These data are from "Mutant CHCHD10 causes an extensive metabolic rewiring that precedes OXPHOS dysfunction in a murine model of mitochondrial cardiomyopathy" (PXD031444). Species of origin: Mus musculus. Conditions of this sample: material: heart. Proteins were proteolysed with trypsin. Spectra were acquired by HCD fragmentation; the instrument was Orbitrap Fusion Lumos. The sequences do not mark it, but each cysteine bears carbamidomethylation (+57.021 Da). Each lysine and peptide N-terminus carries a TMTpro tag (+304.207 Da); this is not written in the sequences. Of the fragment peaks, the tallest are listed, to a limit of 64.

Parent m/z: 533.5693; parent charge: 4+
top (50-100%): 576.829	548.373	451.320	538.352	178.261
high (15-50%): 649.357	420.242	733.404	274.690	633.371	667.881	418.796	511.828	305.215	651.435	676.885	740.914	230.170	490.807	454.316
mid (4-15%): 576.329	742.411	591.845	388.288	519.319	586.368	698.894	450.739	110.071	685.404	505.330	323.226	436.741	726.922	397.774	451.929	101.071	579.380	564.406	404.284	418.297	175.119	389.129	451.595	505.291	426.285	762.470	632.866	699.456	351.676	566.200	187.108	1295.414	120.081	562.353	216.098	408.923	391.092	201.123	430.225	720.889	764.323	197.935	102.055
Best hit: GKGEGDLSQLSK
How sure: 0.99
Alternative assignments: none
Mods: only the fixed ones
Molecular formula: C74[13C]21H162N18[15N]6O29
Calculated monoisotopic mass: 2130.2466 Da
Error: +0.7 ppm
Matched intensity: 41%
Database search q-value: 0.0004
From protein: Spliceosome-associated protein CWC15 homolog (Cwc15, Q9JHS9)
Residues whose order the peaks leave open: G1-K2
Identified fragments: 451.320 = y1, 538.352 = y2, 651.435 = y3, 576.329 = y8++, 397.774 = b2++, 426.285 = b3++, 490.807 = b4++, 519.319 = b5++, 576.829 = b6++, 633.371 = b7++, 676.885 = b8++, 740.914 = b9++, 762.470 = y4-NH3, 667.881 = b8-H2O++, 101.071 = imm Q, 102.055 = imm E, 305.215 = tag ion